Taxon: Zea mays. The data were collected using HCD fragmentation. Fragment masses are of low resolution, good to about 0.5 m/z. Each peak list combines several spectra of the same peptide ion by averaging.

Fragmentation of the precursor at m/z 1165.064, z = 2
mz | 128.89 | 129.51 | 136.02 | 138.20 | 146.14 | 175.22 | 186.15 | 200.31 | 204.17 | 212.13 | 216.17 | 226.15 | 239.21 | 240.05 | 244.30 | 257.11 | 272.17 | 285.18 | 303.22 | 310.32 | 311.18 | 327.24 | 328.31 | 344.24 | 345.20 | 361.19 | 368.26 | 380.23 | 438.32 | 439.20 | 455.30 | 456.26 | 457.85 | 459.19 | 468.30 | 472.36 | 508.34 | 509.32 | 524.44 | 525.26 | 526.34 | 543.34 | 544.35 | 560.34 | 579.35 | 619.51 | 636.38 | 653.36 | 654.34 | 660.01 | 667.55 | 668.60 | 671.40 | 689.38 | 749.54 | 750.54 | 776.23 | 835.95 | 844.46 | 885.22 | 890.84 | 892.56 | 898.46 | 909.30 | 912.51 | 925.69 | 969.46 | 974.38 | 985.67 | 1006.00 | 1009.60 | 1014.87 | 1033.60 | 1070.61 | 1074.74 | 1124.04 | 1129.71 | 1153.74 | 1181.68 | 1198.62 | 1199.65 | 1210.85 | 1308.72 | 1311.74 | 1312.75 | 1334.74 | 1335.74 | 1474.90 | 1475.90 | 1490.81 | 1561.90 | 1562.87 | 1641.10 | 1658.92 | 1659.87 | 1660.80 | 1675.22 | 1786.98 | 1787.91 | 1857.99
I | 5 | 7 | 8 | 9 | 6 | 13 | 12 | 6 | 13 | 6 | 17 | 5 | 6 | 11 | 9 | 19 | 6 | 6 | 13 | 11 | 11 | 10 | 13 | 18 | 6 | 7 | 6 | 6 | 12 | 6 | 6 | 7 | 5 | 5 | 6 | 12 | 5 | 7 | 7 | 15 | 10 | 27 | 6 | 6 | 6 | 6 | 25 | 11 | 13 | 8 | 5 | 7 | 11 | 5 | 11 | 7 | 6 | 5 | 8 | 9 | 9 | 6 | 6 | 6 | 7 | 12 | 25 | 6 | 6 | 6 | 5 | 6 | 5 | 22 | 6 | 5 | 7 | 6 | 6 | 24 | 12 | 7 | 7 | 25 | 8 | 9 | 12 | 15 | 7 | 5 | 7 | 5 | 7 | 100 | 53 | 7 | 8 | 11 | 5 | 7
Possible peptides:
#1 SQQQAQPSYIQTGYLGFEQR, probability 99%
Modified residues: none
Formula: C102H153N29O34
Calculated mass: 2328.1135 Da
Order not fixed by the main ion series: S1-Q2, F17-E18
Peaks accounted for: 1658.92 [y14] | 1659.87 [y14 iso1] | 543.34 [b5] | 636.38 [y5] | 1311.74 [y11] | 969.46 [y8] | 1198.62 [y10] | 1070.61 [y9] | 344.24 [b3] | 216.17 [b2] | 1474.90 [y12] | 525.26 [b5-H2O] | 175.22 [y1] | 654.34 [b6-NH3] | 303.22 [y2] | 1199.65 [y10 iso1] | 472.36 [b4] | 749.54 [y6] | 653.36 [b6-H2O] | 1786.98 [y15] | 671.40 [b6] | 327.24 [b3-NH3] | 885.22 [y15-H2O²⁺] | 136.02 [imm. Y] | 1312.75 [y11 iso1] | 1561.90 [y13] | 1475.90 [y12 iso1] | 912.51 [y7] | 1857.99 [y16] | 285.18 [y2-H2O] | 579.35 [y4] | 455.30 [b4-NH3] | 544.35 [b5 iso1] | 1181.68 [y10-NH3] | 1787.91 [y15 iso1]